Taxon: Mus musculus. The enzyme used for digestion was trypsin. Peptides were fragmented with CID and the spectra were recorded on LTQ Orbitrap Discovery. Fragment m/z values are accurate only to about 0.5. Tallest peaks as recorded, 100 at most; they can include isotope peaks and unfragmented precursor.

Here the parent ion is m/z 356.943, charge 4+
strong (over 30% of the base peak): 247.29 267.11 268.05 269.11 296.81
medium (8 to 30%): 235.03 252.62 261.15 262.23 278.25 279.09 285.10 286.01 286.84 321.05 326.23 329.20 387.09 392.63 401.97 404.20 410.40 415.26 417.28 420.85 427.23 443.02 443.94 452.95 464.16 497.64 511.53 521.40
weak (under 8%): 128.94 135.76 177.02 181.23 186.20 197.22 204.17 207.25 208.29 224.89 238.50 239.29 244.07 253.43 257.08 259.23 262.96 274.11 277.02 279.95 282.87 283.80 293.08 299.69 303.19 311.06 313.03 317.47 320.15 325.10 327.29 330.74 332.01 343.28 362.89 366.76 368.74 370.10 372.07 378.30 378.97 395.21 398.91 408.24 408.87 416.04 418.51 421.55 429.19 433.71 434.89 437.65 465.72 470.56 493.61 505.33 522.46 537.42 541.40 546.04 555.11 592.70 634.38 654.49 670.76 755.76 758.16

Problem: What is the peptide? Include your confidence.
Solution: LRNHAYEHSLGK
How sure: 99%

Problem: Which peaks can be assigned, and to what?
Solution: b5^2 296.81, b7^2 443.02, b11^3 427.23, b4^2 261.15, y7^2 417.28, y4 404.20, y9^2 or b4 521.40, y8^2 452.95, b8^2 511.53, y2 204.17, y5 541.40

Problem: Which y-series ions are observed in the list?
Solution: y2, y4, y5, y7 and y8.

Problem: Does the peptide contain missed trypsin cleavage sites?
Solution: Uncut after R2; total 1.